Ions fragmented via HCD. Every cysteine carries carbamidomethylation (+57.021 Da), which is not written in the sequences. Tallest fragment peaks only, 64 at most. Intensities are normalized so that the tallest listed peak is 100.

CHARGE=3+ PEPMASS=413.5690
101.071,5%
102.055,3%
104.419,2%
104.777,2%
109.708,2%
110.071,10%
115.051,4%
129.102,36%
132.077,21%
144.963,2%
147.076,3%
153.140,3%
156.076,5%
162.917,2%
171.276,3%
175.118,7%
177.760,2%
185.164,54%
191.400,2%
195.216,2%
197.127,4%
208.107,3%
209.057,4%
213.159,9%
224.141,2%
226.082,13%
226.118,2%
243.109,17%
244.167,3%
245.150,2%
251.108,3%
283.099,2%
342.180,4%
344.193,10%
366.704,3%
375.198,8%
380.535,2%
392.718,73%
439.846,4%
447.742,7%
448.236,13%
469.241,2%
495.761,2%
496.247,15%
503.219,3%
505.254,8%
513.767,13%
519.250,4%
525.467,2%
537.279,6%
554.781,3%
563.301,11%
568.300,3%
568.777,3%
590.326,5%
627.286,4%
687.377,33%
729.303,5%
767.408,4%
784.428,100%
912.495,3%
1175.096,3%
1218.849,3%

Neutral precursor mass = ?
The calculation (m/z − 1.00728) × 3 returns 1237.685 Da.

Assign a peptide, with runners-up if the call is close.
LVNQPPSKAER
Assignment confidence: probable

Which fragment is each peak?
101.071 (immonium Q); 102.055 (immonium E); 175.118 (y1); 185.164 (a2); 213.159 (b2); 226.118 (int QP); 243.109 (int NQ); 344.193 (y6(2+)); 375.198 (y3); 392.718 (y7(2+)); 447.742 (y8-H2O(2+)); 448.236 (y8-NH3(2+)); 505.254 (y9-NH3(2+)); 513.767 (y9(2+)); 563.301 (y10(2+)); 590.326 (y5); 687.377 (y6); 767.408 (y7-NH3); 784.428 (y7); 912.495 (y8)

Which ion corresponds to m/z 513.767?
The identity of the m/z 513.767 peak is y9(2+): the last 9 residues (NQPPSKAER), charge 2+.

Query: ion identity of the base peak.
The annotation at m/z 784.428 is y7, which stands for the last 7 residues (PPSKAER), charge 1+.

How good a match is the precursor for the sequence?
Calculation gives m/z 413.5666, hence an error of +5.9 ppm.